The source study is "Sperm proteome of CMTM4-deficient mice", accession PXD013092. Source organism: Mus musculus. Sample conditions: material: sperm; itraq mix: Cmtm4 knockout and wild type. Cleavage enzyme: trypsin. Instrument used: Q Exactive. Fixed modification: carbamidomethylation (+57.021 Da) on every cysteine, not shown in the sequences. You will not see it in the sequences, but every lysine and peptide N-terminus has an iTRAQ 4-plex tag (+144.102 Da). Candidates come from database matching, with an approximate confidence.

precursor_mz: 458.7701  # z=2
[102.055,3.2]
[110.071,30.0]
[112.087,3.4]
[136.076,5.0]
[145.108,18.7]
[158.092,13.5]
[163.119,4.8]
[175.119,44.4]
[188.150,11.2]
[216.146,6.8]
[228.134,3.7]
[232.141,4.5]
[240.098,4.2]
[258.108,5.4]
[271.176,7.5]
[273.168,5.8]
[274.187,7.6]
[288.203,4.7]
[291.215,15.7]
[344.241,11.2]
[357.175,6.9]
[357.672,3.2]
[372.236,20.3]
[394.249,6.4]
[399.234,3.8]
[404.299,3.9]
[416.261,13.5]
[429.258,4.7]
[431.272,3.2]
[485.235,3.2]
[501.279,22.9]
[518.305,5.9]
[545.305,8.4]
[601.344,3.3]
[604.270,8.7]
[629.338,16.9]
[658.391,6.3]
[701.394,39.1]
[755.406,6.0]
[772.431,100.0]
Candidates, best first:
1) AGVEQLR - very high, 99%
Formula: C36[13C]3H69N12[15N]O12 | Theoretical neutral mass: 915.5260 Da | Share of listed intensity explained: 55% | Bond coverage: 6 of 6 | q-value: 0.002 | Source protein: Phosphatidylglycerophosphatase and protein-tyrosine phosphatase 1 (Ptpmt1, Q66GT5) | Position in protein: 90-96 | Protein's organism: Mus musculus | Order not shown by the fragments: none
Annotated peaks: 175.119 = y1; 701.394 = y6; 501.279 = b4; 372.236 = b3; 145.108 = cleaved tag; 629.338 = b5; 158.092 = y1-NH3; 416.261 = y3; 188.150 = a1; 344.241 = a3; 545.305 = y4; 271.176 = y2-NH3; 357.175 = internal VEQ; 216.146 = b1; 273.168 = b2; 258.108 = internal EQ; 288.203 = y2; 240.098 = internal EQ-H2O; 399.234 = y3-NH3; 112.087 = imm. R-NH3; 601.344 = a5; 102.055 = imm. E